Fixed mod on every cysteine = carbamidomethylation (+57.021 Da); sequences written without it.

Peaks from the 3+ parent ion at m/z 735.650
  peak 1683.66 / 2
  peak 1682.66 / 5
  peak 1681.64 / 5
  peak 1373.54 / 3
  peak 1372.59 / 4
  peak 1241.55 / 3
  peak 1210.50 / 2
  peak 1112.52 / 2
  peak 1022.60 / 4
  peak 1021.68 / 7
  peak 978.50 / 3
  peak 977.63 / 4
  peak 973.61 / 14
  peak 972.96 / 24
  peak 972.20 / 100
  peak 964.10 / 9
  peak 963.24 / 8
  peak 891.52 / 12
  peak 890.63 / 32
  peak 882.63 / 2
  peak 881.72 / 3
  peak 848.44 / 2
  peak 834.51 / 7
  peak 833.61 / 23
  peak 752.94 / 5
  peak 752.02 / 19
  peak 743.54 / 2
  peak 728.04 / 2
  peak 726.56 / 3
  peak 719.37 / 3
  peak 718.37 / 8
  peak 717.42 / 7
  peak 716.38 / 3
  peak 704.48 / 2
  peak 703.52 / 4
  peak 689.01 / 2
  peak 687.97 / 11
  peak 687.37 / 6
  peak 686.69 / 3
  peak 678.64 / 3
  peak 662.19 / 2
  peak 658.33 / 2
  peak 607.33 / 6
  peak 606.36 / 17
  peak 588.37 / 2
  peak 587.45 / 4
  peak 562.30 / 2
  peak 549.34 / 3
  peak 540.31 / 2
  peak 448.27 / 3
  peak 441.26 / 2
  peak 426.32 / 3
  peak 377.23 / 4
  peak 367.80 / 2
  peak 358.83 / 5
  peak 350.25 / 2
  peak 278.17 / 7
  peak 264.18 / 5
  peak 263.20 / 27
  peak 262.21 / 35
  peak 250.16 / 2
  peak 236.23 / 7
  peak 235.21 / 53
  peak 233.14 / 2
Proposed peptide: YVYNYEAESSSGVQGTADSR with a sodium ion in place of a proton (+21.982 Da) (unlocalised)
Match confidence: highly likely
Annotated peaks:
  peak 1683.66 / 2 <unknown>
  peak 1682.66 / 5 <unknown>
  peak 1681.64 / 5 <unknown>
  peak 1373.54 / 3 <unknown>
  peak 1372.59 / 4 <b12>
  peak 1241.55 / 3 <unknown>
  peak 1210.50 / 2 <b10-H2O>
  peak 1112.52 / 2 <unknown>
  peak 1022.60 / 4 <unknown>
  peak 1021.68 / 7 <y19^2+>
  peak 978.50 / 3 <y10 iso1>
  peak 977.63 / 4 <y10>
  peak 973.61 / 14 <unknown>
  peak 972.96 / 24 <unknown>
  peak 972.20 / 100 <y18^2+>
  peak 964.10 / 9 <unknown>
  peak 963.24 / 8 <unknown>
  peak 891.52 / 12 <unknown>
  peak 890.63 / 32 <y17^2+ or y9>
  peak 882.63 / 2 <unknown>
  peak 881.72 / 3 <unknown>
  peak 848.44 / 2 <unknown>
  peak 834.51 / 7 <unknown>
  peak 833.61 / 23 <y16^2+ or y8>
  peak 752.94 / 5 <unknown>
  peak 752.02 / 19 <y15^2+>
  peak 743.54 / 2 <unknown>
  peak 728.04 / 2 <unknown>
  peak 726.56 / 3 <unknown>
  peak 719.37 / 3 <unknown>
  peak 718.37 / 8 <unknown>
  peak 717.42 / 7 <y7-NH3>
  peak 716.38 / 3 <y7-H2O>
  peak 704.48 / 2 <b5 iso1>
  peak 703.52 / 4 <b5>
  peak 689.01 / 2 <unknown>
  peak 687.97 / 11 <unknown>
  peak 687.37 / 6 <unknown>
  peak 686.69 / 3 <unknown>
  peak 678.64 / 3 <unknown>
  peak 662.19 / 2 <unknown>
  peak 658.33 / 2 <unknown>
  peak 607.33 / 6 <y6 iso1>
  peak 606.36 / 17 <y6>
  peak 588.37 / 2 <unknown>
  peak 587.45 / 4 <unknown>
  peak 562.30 / 2 <unknown>
  peak 549.34 / 3 <y5>
  peak 540.31 / 2 <b4>
  peak 448.27 / 3 <y4>
  peak 441.26 / 2 <unknown>
  peak 426.32 / 3 <b3>
  peak 377.23 / 4 <y3>
  peak 367.80 / 2 <y7^2+>
  peak 358.83 / 5 <unknown>
  peak 350.25 / 2 <unknown>
  peak 278.17 / 7 <unknown>
  peak 264.18 / 5 <unknown>
  peak 263.20 / 27 <unknown>
  peak 262.21 / 35 <y2>
  peak 250.16 / 2 <unknown>
  peak 236.23 / 7 <unknown>
  peak 235.21 / 53 <a2>
  peak 233.14 / 2 <unknown>

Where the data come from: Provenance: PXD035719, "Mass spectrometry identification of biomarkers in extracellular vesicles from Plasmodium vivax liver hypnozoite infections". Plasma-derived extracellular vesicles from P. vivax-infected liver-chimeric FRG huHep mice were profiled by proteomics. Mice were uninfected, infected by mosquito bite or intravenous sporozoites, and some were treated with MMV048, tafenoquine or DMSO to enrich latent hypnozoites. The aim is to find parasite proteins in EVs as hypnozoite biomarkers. The sample: material: plasma extracellular vesicles. Digested with trypsin. Acquisition details: instrument Orbitrap Fusion Lumos, fragmentation HCD. Fragment masses are of low resolution, good to about 0.5 m/z.